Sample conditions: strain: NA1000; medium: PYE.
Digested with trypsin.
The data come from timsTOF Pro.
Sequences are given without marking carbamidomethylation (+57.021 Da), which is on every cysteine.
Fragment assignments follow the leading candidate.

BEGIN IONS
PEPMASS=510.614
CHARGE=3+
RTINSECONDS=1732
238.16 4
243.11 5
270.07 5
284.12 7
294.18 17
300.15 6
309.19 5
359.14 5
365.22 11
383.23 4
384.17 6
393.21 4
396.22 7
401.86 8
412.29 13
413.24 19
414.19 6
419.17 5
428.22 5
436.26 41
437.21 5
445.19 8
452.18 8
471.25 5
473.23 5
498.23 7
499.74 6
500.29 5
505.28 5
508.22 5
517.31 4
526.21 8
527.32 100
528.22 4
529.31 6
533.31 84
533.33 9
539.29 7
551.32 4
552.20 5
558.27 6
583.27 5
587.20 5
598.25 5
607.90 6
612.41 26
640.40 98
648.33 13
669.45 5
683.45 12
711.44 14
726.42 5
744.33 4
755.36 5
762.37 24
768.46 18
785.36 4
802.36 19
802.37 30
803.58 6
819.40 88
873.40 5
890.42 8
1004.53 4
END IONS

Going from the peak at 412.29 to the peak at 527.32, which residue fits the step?
The spacing of 115.03 matches aspartate (D), whose residue mass is 115.03.

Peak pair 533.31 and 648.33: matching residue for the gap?
Difference 115.02, in line with aspartate (D) (residue mass 115.03).

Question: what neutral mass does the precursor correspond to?
1528.820 Da, obtained as 3 × (m/z − 1.00728).

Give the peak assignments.
284.12 → int DPA
294.18 → y2
300.15 → int LAD
412.29 → b4
413.24 → int LADI
436.26 → y4
437.21 → y9-NH3++
527.32 → b5
533.31 → y5
612.41 → a6
640.40 → b6
648.33 → y6
683.45 → a7
711.44 → b7
762.37 → y7
768.46 → b8
802.37 → y8-NH3
819.40 → y8
873.40 → y9-NH3

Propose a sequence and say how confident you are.
* KVLADIAGNDPAAFK | 99%